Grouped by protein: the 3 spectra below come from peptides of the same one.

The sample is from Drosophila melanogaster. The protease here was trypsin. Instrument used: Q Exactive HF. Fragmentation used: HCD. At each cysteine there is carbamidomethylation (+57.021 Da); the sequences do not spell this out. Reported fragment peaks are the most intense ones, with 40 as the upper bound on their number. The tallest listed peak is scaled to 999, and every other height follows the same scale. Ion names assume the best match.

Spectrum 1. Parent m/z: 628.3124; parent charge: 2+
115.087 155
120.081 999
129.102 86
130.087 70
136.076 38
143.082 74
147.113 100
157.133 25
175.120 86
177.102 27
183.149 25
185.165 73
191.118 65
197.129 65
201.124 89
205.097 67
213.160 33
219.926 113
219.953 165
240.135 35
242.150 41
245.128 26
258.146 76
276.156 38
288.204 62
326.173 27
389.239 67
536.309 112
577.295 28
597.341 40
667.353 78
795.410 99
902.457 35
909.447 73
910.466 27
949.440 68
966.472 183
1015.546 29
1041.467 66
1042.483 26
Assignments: y1 = 147.113, y2 = 276.156, y3 = 389.239, y4 = 536.309, y5 = 667.353, y7 = 795.410, y8 = 909.447, y9 = 966.472, b2 = 143.082, y1-H2O = 129.102, y1-NH3 = 130.087, y2-H2O = 258.146, y9-NH3 = 949.440, a2 = 115.087, int. FG-CO = 177.102, int. FG = 205.097, F immonium = 120.081
Peptide: AAFGNGAMFIEK (0.99)

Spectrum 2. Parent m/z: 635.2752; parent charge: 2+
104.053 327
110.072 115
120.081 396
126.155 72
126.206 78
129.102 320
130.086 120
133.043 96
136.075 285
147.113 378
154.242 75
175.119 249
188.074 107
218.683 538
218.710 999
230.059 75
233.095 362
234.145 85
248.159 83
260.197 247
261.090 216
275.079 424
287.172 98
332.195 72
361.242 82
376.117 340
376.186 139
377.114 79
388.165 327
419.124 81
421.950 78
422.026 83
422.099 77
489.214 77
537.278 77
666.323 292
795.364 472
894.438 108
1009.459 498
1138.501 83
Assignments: y1 = 175.119, y4 = 537.278, y5 = 666.323, y6 = 795.364, y7 = 894.438, y8 = 1009.459, y9 = 1138.501, b2 = 261.090, b3 = 376.117, a2 = 233.095, M immonium = 104.053, F immonium = 120.081
Peptide: MEDVEESFQR (0.99)

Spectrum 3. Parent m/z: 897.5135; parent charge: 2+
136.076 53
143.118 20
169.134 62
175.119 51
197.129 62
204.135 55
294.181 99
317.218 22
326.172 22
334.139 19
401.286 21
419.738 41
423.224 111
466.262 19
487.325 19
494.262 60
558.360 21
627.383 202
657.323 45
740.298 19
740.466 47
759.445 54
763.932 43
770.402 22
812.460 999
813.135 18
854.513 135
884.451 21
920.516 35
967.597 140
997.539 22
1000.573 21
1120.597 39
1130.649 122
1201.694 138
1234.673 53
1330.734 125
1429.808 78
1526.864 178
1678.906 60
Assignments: y1 = 175.119, y3 = 401.286, y5 = 627.383, y6 = 740.466, y7 = 854.513, y8 = 967.597, y9 = 1130.649, y10 = 1201.694, y11 = 1330.734, y12 = 1429.808, y13 = 1526.864, y13++ = 763.932, y14++ = 812.460, a2 = 143.118, int. PV-CO = 169.134, int. PV = 197.129, int. PPV = 294.181, int. PVE = 326.172, int. PPVE = 423.224, int. PPVEA = 494.262, int. PPVEAY = 657.323, Y immonium = 136.076
Peptide: GLPPVEAYLNIPELIR (0.99)
Looks chimeric with: GEFYNEASNMQLAIAEAYQAGLIGK/3 at m/z 896.77, with y2 = 204.135, y3 = 317.218, b3 = 334.139, y5 = 487.325, y6 = 558.360, y9 = 920.516, y11 = 1120.597

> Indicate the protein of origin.
Pyruvate carboxylase (Pcb, Q0E9E2).

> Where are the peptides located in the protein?
GLPPVEAYLNIPELIR (91-106), MEDVEESFQR (212-221), AAFGNGAMFIEK (228-239).

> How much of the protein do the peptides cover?
38 out of 1197 residues (3%).